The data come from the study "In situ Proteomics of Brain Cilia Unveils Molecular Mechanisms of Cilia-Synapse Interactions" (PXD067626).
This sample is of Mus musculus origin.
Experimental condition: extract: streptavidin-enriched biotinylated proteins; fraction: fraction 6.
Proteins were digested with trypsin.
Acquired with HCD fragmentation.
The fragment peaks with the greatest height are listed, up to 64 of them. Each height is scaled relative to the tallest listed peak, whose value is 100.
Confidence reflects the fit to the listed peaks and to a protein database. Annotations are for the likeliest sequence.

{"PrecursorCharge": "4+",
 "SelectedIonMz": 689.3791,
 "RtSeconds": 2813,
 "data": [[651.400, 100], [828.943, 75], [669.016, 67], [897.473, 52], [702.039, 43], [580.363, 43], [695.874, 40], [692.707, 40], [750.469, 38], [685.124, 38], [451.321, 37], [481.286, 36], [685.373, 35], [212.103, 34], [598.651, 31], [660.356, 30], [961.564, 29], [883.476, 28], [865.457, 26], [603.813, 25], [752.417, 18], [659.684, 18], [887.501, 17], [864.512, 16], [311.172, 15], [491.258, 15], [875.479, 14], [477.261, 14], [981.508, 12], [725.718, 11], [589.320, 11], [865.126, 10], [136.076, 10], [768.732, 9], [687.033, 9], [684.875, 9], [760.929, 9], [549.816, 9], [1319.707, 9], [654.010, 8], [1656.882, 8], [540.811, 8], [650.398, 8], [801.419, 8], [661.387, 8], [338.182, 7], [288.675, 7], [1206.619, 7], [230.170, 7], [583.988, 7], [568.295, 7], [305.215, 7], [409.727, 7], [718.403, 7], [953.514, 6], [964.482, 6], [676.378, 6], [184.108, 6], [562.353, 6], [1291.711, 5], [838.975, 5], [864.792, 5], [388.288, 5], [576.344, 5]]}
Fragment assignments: 136.076 [imm Y]; 184.108 [internal PN-CO]; 212.103 [internal PN]; 288.675 [b2^2+]; 305.215 [intact tag]; 311.172 [internal PNV]; 338.182 [internal AIH(+15.99)]; 409.727 [b4^2+]; 451.321 [y1]; 481.286 [y6^2+]; 491.258 [b5^2+]; 540.811 [y7-H2O^2+]; 549.816 [y7^2+]; 562.353 [y2-H2O]; 568.295 [b7^2+]; 576.344 [b2]; 580.363 [y2]; 598.651 [b13^3+]; 603.813 [b8^2+]; 651.400 [y3]; 660.356 [b9^2+]; 669.016 [b15^3+]; 684.875 [p-H2O^4+]; 685.124 [p-NH3^4+]; 685.373 [p-NH3^4+ isotope]; 695.874 [b10^2+]; 702.039 [b16^3+]; 718.403 [y10^2+]; 725.718 [b17^3+]; 750.469 [y4]; 752.417 [b11^2+]; 768.732 [b18^3+]; 801.419 [b4-NH3]; 828.943 [b12^2+]; 838.975 [y13^2+]; 864.512 [y5]; 887.501 [y14^2+]; 897.473 [b13^2+]; 953.514 [a5]; 961.564 [y6]; 964.482 [b5-NH3]; 981.508 [b5]; 1206.619 [b8]; 1291.711 [a9]; 1319.707 [b9]; 1656.882 [b12]
Ranking:
1) (+304.21)-RDQNYPGAIAIH(+15.99)HPNVAEK(+304.21)	very likely
Modified residues: a TMTpro tag on the N-terminus, oxidation on H12 and a TMTpro tag on K19 | Chemical formula: C109[13C]14H194N32[15N]4O35 | Precursor mass error: +0.5 ppm | Backbone bonds with an ion: 16 of 18 | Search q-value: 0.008 | Protein match: Protease 1 (P15636) | Order not shown by the fragments: R1-D2, Q3-N4